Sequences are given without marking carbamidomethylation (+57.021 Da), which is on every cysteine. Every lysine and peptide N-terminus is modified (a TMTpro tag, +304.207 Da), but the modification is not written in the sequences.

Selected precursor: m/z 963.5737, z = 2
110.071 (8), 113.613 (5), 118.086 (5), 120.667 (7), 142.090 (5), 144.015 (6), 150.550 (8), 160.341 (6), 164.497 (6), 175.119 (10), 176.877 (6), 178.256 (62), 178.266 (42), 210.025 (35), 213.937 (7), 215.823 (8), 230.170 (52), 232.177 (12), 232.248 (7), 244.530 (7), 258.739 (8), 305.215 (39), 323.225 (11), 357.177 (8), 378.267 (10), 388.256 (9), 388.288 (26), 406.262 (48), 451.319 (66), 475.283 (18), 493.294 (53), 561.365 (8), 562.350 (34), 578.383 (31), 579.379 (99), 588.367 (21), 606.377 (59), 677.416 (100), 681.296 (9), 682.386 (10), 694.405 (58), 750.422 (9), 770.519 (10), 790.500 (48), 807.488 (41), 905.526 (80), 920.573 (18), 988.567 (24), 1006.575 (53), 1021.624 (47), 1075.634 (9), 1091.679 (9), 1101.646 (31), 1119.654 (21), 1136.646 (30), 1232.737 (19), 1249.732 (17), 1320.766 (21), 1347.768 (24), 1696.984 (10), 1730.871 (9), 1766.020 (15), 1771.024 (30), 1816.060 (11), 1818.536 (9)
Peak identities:
| m/z | ion |
|---|---|
| 451.32 | y1 +K |
| 579.38 | y2 +Q |
| 694.41 | y3 +N[Deamidated] |
| 807.49 | y4 +I |
| 920.57 | y5 +I |
| 1021.62 | y6 +T |
| 1136.65 | y7 +D |
| 1249.73 | y8 +I |
| 1320.77 | y9 +A |
| 406.26 | b1 +T |
| 493.29 | b2 +S |
| 606.38 | b3 +I |
| 677.42 | b4 +A |
| 790.50 | b5 +I |
| 905.53 | b6 +D |
| 1006.58 | b7 +T |
| 1119.65 | b8 +I |
| 1232.74 | b9 +I |
| 1347.77 | b10 +N[Deamidated] |
| 561.37 | y2-H2O |
| 562.35 | y2-NH3 |
| 475.28 | b2-H2O |
| 588.37 | b3-H2O |
| 988.57 | b7-H2O |
| 1101.65 | b8-H2O |
| 378.27 | a1 |
| 578.38 | a3 |
| 357.18 | int(IN[Deamidated]Q) |
| 305.22 | intact tag |
Candidates:
1. TSIAIDTIIN[Deamidated]QK: 99%
Mods: deamidation on N10; Molecular formula: C73[13C]14H150N16[15N]4O27; Theoretical neutral mass: 1925.1330 Da; Explained intensity: 69%; Backbone bonds with an ion: 11 of 11; From protein: ATP synthase F(1) complex subunit alpha, mitochondrial (Atp5f1a, Q03265); Organism: Mus musculus; Order not fixed by the main ion series: none

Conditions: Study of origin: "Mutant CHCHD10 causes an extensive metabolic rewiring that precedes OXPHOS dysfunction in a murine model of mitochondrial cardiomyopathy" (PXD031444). The sample was sourced from Mus musculus. Proteolysis: trypsin. Mass spectrometer Orbitrap Fusion Lumos, fragmentation HCD.